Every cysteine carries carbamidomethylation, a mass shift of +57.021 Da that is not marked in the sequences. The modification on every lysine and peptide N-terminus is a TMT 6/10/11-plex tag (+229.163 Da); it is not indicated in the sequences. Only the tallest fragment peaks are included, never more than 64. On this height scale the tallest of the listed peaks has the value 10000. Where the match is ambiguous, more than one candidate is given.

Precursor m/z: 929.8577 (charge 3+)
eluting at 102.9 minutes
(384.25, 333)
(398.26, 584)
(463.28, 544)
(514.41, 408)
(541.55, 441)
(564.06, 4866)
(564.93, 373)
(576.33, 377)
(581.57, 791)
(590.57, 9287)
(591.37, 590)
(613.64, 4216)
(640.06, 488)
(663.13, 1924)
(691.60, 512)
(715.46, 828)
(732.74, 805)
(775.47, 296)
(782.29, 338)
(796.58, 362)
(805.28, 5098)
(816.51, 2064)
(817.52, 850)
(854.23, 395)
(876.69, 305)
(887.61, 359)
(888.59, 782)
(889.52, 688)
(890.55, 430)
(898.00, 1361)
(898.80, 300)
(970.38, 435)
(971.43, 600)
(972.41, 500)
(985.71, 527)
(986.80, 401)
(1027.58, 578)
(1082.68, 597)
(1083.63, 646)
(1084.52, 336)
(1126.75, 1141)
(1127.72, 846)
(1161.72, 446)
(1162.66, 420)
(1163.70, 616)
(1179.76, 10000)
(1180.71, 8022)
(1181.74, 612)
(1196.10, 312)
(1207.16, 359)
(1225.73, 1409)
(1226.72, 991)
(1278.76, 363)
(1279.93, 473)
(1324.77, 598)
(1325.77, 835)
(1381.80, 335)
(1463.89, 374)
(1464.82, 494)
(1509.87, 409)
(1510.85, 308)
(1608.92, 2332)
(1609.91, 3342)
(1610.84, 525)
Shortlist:
1. PAPGYTPNVVVGQVPPGTNHISK [near certain]
Modified residues: only the fixed ones | Monoisotopic mass: 2786.5485 Da | Mass error: +1.0 ppm | Bond coverage: 14 of 22 | Source protein: E3 ubiquitin-protein ligase TRIM33 (TRIM33, Q9UPN9) | Organism: Homo sapiens | Measured neutral mass: 2786.551 Da
Ions assigned: 398.26 b2, 463.28 y2, 564.06 b9++, 576.33 y3, 590.57 y9++, 613.64 b10++, 640.06 y10++, 663.13 b11++, 691.60 b12++, 715.46 b5, 732.74 y12++, 805.28 b14++, 816.51 b6, 817.52 b6 13C, 985.71 y7, 1027.58 b8, 1082.68 y8, 1126.75 b9, 1127.72 b9 13C, 1161.72 y9-H2O, 1179.76 y9, 1180.71 y9 13C, 1225.73 b10, 1226.72 b10 13C, 1278.76 y10, 1324.77 b11, 1381.80 b12, 1463.89 y12, 1509.87 b13, 1510.85 b13 13C, 1608.92 b14

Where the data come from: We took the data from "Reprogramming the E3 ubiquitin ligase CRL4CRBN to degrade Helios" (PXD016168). Sample from Homo sapiens. The peptides result from digestion with trypsin. MS2 spectra: CID, acquired on Orbitrap Fusion Lumos. Fragment masses are of low resolution, good to about 0.5 m/z.